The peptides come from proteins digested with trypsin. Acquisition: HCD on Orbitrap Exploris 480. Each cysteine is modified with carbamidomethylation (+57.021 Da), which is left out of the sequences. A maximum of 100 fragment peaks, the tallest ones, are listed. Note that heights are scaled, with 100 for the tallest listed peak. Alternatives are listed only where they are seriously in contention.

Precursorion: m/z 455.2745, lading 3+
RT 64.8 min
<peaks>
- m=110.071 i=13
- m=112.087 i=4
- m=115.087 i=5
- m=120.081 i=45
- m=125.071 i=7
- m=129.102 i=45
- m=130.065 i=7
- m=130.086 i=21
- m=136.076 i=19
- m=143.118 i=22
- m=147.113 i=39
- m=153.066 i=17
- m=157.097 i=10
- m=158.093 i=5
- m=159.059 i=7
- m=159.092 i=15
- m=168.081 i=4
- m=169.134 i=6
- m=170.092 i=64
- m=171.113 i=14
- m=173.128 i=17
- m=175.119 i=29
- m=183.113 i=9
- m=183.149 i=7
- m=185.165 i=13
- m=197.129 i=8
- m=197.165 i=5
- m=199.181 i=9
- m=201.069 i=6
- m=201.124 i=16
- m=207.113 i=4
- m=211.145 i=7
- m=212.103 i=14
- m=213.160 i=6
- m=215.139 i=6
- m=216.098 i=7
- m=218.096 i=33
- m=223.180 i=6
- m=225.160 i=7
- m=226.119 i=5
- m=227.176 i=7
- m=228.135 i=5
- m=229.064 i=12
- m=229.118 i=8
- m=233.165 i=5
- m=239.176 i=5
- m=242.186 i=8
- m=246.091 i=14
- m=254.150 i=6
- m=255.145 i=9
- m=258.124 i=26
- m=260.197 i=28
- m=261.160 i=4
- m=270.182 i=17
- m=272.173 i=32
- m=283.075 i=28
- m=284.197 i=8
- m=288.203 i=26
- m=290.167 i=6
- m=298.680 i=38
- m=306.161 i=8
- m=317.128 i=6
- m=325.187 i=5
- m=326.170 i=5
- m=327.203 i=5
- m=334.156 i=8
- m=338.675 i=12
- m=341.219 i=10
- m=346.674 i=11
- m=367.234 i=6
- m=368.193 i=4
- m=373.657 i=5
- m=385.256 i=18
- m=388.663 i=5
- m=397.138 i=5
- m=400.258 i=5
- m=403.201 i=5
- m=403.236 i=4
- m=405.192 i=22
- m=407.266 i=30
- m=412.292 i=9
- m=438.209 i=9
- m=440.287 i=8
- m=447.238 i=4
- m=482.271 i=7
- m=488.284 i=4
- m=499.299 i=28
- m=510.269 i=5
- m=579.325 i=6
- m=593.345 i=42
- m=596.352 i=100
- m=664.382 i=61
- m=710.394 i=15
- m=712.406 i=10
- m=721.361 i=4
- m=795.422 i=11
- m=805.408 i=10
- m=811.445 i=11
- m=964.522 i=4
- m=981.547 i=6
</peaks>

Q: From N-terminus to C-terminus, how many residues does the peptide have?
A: 13 residues in total.

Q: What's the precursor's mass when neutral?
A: 1362.802 Da, which is the difference m/z − 1.00728 multiplied by 3.

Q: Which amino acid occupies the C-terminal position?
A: Arginine [R].

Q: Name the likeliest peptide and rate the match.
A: VGILGLTNPNIPR [0.99]

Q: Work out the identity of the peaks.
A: R-NH3 immonium 112.087; a2 129.102; b2 157.097; y1-NH3 158.093; y1 175.119; a3 242.186; y2-NH3 255.145; b3 270.182; y2 272.173; int(GIL) 284.197; y5-NH3++ 290.167; y5++ 298.680; int(PNI) 325.187; int(GILG) 341.219; y3 385.256; a5 412.292; b5 440.287; y4-NH3 482.271; y4 499.299; y5-NH3 579.325; y5 596.352; y6 710.394; y7 811.445; y9-NH3 964.522; y9 981.547
Looks chimeric with: NMAWFLK, charge 2, m/z 455.24; its peaks: y1 147.113; b2 246.091; y2 260.197; b3 317.128; y3 407.266; y4 593.345; y5 664.382; y6 795.422